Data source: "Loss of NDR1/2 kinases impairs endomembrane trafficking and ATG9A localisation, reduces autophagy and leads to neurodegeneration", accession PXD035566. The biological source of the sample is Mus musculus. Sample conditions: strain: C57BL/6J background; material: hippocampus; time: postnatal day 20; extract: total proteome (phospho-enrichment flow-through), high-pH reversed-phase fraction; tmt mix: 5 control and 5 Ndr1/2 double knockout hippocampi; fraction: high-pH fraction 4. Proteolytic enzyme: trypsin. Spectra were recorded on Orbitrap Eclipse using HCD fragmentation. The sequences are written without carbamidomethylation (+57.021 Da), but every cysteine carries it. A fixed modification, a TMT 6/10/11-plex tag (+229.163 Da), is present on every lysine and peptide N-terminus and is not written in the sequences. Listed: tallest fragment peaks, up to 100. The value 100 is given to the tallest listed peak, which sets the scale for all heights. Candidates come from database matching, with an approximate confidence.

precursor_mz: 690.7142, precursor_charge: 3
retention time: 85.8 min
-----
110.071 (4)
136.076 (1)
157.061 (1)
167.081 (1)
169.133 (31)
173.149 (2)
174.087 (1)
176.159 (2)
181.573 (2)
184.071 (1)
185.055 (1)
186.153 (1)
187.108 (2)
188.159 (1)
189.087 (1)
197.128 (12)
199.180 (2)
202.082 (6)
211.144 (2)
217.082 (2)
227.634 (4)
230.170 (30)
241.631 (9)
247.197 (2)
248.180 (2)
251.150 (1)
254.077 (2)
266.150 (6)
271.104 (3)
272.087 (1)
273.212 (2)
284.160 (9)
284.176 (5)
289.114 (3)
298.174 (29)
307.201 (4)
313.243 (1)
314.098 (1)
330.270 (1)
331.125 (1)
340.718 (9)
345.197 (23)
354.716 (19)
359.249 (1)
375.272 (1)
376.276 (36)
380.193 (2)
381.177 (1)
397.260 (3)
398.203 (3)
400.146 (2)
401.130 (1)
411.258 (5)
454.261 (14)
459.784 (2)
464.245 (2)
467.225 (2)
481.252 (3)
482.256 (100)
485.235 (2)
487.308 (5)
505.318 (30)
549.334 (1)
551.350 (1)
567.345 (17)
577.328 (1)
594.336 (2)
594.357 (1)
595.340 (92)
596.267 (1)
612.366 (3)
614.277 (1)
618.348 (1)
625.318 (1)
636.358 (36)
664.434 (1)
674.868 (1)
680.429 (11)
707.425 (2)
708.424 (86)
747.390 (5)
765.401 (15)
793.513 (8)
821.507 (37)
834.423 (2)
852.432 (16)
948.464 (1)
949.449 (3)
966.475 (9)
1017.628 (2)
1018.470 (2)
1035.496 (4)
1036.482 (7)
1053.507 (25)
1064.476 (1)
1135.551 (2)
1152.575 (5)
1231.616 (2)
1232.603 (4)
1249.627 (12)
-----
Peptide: DHLLIPVSNSEMEK
Match confidence: 0.99
Not ruled out: none
Formula: C85[13C]8H154N20[15N]2O28S | Error: -1.2 ppm | Intensity explained: 91% | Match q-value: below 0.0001 | Protein match: N(G),N(G)-dimethylarginine dimethylaminohydrolase 1 (Ddah1, Q9CWS0) | Location: 254-267 | Taxon: Mus musculus | Measured neutral mass: 2069.121 Da
Assignments: {"482.256": "b2", "595.340": "b3", "708.424": "b4", "821.507": "b5", "376.276": "y1", "636.358": "y3", "169.133": "internal PV-CO", "505.318": "y2", "230.170": "tag ion", "298.174": "b3 2+", "1053.507": "y7", "345.197": "b1", "354.716": "b4 2+", "567.345": "a3", "852.432": "y5", "765.401": "y4", "454.261": "a2", "197.128": "internal PV", "1249.627": "y9", "680.429": "a4", "241.631": "b2 2+", "966.475": "y6", "284.160": "internal PVS", "793.513": "a5", "1036.482": "y7-NH3", "202.082": "internal SN", "266.150": "internal PVS-H2O", "411.258": "b5 2+", "487.308": "y2-H2O", "1152.575": "y8", "747.390": "y4-H2O", "1035.496": "y7-H2O", "110.071": "immonium H", "1232.603": "y9-NH3", "289.114": "internal SNS", "398.203": "internal PVSN", "949.449": "y6-NH3", "271.104": "internal SNS-H2O", "834.423": "y5-H2O", "1231.616": "y9-H2O", "217.082": "internal SE", "187.108": "internal VS", "211.144": "internal IP", "1135.551": "y8-NH3", "485.235": "internal PVSNS", "459.784": "b6 2+", "464.245": "b2-H2O", "1017.628": "b7", "948.464": "y6-H2O", "577.328": "b3-H2O", "189.087": "internal SE-CO", "174.087": "internal SN-CO", "331.125": "internal NSE", "184.071": "internal SN-H2O", "359.249": "y1-NH3", "614.277": "internal PVSNSE", "251.150": "internal HL", "625.318": "y9 2+", "618.348": "y3-H2O"}